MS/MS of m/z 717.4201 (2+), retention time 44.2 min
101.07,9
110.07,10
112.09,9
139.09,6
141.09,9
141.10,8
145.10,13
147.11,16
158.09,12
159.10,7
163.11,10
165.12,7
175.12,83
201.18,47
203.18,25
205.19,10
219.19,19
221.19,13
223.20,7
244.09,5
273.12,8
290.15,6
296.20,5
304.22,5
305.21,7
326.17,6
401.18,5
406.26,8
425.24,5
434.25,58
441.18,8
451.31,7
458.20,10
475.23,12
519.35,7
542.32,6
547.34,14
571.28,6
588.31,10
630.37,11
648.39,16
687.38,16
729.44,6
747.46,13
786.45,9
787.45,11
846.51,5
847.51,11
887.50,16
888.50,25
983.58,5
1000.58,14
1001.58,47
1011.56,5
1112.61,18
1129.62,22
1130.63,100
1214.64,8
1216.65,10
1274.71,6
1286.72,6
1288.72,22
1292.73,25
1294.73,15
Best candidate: (+304.21)-ELTVVLGQDR (0.90)
Modifications: an iTRAQ 8-plex tag on the N-terminus
Calculated mass: 1432.8192 Da
Mass error: +4.5 ppm
Bonds covered: 8 of 9
Measured neutral mass: 1432.826 Da
Order taken from the database: G7-Q8
Peak assignments: 175.12 [y1], 434.25 [b1], 687.38 [y6], 648.39 [b3], 547.34 [b2], 1000.58 [y9], 747.46 [b4], 158.09 [y1-NH3], 475.23 [y4], 630.37 [b3-H2O], 588.31 [y5], 458.20 [y4-NH3], 101.07 [imm Q], 786.45 [y7], 112.09 [imm R-NH3], 273.12 [y2-NH3], 406.26 [a1], 305.21 [whole tag], 519.35 [a2], 290.15 [y2], 571.28 [y5-NH3], 729.44 [b4-H2O]

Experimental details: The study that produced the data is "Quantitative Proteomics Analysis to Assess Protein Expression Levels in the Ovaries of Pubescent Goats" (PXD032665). The sample material stems from Capra hircus. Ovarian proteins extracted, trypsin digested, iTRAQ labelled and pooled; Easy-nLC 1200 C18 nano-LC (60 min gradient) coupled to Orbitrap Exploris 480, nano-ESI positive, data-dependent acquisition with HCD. Experimental condition: strain: Anhui white goat; material: ovary; itraq mix: prepubertal and pubertal ovaries. Proteolysis was carried out with trypsin.